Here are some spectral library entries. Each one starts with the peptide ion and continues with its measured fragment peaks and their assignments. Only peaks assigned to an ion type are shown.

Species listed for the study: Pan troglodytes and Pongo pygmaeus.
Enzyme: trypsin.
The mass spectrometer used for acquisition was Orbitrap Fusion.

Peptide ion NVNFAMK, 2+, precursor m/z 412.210
(129.103,6) y1-H2O
(130.087,8) y1-NH3
(147.113,13) y1
(186.125,53) a2
(214.122,19) b2
(278.149,8) y2
(349.190,8) y3
(403.212,5) p-H2O²⁺
(496.257,15) y4
(593.276,11) y5-NH3
(610.305,100) y5
(709.363,17) y6
Confidence in the match: 99%

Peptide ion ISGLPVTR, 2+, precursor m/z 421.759
(143.119,4) int GL-CO
(171.114,3) int GL
(173.128,16) a2
(175.118,2) y1
(201.124,18) b2
(230.151,1) a3
(236.649,4) y4²⁺
(240.135,14) b3-H2O
(258.146,20) b3
(343.236,20) a4
(371.231,4) b4
(375.236,1) y3
(455.261,3) y4-NH3
(472.288,100) y4
(585.369,3) y5
(642.393,65) y6
(711.412,3) y7-H2O
(729.427,91) y7
Confidence in the match: 99%

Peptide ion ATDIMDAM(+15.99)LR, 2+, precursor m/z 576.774
(145.099,21) a2
(173.092,21) b2
(270.105,43) b3-H2O
(401.210,16) b4
(506.277,29) y4
(567.764,36) p-H2O²⁺
(621.294,29) y5
(752.358,100) y6
(865.425,36) y7
Confidence in the match: 98%

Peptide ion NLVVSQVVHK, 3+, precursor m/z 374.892
(110.072,6) immonium H
(200.140,100) a2
(228.134,13) b2
(284.172,13) y2
(327.202,12) b3
(398.741,18) y7²⁺
(448.276,14) y8²⁺
(482.308,32) y4
(610.357,10) y5
(679.391,5) y6-H2O
(697.395,60) y6
(796.461,13) y7
Confidence in the match: 99%